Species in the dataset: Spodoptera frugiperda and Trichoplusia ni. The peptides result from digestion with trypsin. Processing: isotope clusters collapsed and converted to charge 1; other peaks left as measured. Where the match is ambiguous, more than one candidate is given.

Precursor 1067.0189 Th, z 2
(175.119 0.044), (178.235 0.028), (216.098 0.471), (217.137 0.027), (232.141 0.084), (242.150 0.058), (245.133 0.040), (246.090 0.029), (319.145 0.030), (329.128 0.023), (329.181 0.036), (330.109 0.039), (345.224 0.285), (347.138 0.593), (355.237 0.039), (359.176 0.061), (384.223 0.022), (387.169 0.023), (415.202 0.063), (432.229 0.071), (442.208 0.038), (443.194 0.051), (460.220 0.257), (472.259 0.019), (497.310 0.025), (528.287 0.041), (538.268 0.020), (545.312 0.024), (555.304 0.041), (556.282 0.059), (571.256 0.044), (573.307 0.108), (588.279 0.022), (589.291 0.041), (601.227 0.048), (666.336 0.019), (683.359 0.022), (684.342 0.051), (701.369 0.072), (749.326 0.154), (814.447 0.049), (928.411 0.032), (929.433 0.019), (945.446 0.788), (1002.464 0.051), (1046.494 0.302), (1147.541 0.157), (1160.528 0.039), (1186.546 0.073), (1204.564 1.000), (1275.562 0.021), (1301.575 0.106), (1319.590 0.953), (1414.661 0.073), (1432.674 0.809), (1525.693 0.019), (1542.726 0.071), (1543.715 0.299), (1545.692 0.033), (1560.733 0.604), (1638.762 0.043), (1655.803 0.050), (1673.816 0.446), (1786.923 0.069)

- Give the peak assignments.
  175.119 y1 +R, 232.141 y2 +G, 345.224 y3 +I, 589.291 y5 +ED, 749.326 y6 +C[Carbamidomethyl], 945.446 y8 +PV, 1046.494 y9 +T, 1147.541 y10 +T, 1204.564 y11 +G, 1319.590 y12 +D, 1432.674 y13 +L, 1560.733 y14 +Q, 216.098 b2 +TN, 347.138 b3 +M, 460.220 b4 +L, 573.307 b5 +L, 701.369 b6 +Q, 814.447 b7 +L, 928.411 y8-NH3, 1186.546 y11-H2O, 1301.575 y12-H2O, 1414.661 y13-H2O, 1542.726 y14-H2O, 1543.715 y14-NH3, 329.128 b3-H2O, 330.109 b3-NH3, 442.208 b4-H2O, 443.194 b4-NH3, 556.282 b5-NH3, 683.359 b6-H2O, 684.342 b6-NH3, 319.145 a3, 432.229 a4, 545.312 a5, 217.137 internal ML-CO, 242.150 internal LQ, 245.133 internal ML, 246.090 internal NM, 355.237 internal LLQ, 359.176 internal NML, 472.259 internal NMLL, 601.227 internal PVC[Carbamidomethyl]ED

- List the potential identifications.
  1) TNMLLQLDGTTPVC[Carbamidomethyl]EDIGR (prob. 0.99)